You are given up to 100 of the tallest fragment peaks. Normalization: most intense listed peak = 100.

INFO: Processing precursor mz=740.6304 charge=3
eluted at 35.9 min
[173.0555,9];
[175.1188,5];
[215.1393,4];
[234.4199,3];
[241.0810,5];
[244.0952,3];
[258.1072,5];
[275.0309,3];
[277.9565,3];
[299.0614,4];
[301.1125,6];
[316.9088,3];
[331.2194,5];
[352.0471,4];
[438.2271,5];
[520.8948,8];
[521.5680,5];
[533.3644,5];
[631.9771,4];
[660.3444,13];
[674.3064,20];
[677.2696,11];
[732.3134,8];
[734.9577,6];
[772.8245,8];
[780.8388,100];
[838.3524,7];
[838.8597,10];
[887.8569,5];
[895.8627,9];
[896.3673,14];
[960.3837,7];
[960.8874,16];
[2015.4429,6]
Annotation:
173.0555 b2
175.1188 y1
258.1072 QE internal
301.1125 b3
331.2194 y2
660.3444 y5
732.3134 y12 2+
734.9577 precursor-NH3 3+
780.8388 y13 2+
838.3524 y14 2+
838.8597 y14 2+ M+1
895.8627 y15 2+
896.3673 y15 2+ M+1
960.3837 y16 2+
Peptide call: GDQEDDPGC(+57.02)QEDVDEAERR
Estimated confidence: very high, 99%
PTMs: carbamidomethylation on C9
Calculated mass: 2218.8669 Da
Intensity explained: 62%
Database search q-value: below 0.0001
From protein: Sodium/potassium/calcium exchanger 1 (Slc24a1, Q91WD8)
Location: 701-719
Neutral mass: 2218.869 Da

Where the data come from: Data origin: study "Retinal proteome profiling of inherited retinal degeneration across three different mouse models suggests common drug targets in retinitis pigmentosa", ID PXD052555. The material is from Mus musculus. Sample details: material: retina; genotype: wild type; health: healthy; time: postnatal day 38; setting: dark rearing to postnatal day 28, then cyclic light rearing for 9 days; sex: male. Protease for the digest: trypsin. The spectra come from Q Exactive, and fragmentation was by HCD.